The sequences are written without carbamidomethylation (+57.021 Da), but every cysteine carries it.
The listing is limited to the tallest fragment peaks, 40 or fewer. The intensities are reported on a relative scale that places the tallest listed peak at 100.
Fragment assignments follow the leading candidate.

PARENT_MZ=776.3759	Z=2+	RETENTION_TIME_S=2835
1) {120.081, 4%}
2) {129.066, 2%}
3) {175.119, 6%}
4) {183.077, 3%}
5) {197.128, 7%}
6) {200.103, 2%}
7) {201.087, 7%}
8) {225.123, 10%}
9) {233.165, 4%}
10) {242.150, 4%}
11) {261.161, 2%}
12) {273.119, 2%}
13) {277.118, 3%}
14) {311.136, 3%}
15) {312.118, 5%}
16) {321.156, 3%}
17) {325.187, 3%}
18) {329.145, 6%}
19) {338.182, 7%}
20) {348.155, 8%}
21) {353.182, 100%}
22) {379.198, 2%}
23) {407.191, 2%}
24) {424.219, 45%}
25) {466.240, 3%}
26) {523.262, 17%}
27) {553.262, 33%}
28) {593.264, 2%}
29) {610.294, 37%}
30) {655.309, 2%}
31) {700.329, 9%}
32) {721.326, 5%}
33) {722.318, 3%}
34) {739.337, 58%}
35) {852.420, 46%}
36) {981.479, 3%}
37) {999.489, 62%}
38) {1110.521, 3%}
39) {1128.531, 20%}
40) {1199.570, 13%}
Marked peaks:
y1 +R 175.119
y2 +Y 338.182
y3 +Q 466.240
y4 +G 523.262
y5 +S 610.294
y6 +E 739.337
y7 +I 852.420
y8 +F 999.489
y9 +E 1128.531
y10 +A 1199.570
b2 +(-17.03)-QL 225.123
b3 +Q 353.182
b4 +A 424.219
b5 +E 553.262
b6 +F 700.329
y2-NH3 321.156
y5-NH3 593.264
y6-H2O 721.326
y8-H2O 981.479
y9-H2O 1110.521
y11-H2O 2+ 655.309
b4-NH3 407.191
a2 197.128
a3 325.187
internal AE-H2O 183.077
internal QA 200.103
internal AE 201.087
internal FI-CO 233.165
internal LQ 242.150
internal FI 261.161
internal SGQ 273.119
internal EF 277.118
internal QAE-H2O 311.136
internal QAE 329.145
internal AEF 348.155
Imm-F 120.081
Proposed peptide: (-17.03)-QLQAEFIESGQYR
Match confidence: 0.99
Modifications: cyclisation to pyroglutamate on the N-terminus
Chemical formula: C69H102N18O23
Calculated mass: 1550.7365 Da
Explained intensity: 98%
Source protein: Transcription initiation factor TFIID subunit 7-like (TAF7L, Q5H9L4)
Organism: Homo sapiens
Neutral mass: 1550.737 Da
Residues the ladder does not order: Q1-L2

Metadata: Sample source (organism): Homo sapiens. The peptides result from digestion with trypsin. Acquired with HCD fragmentation.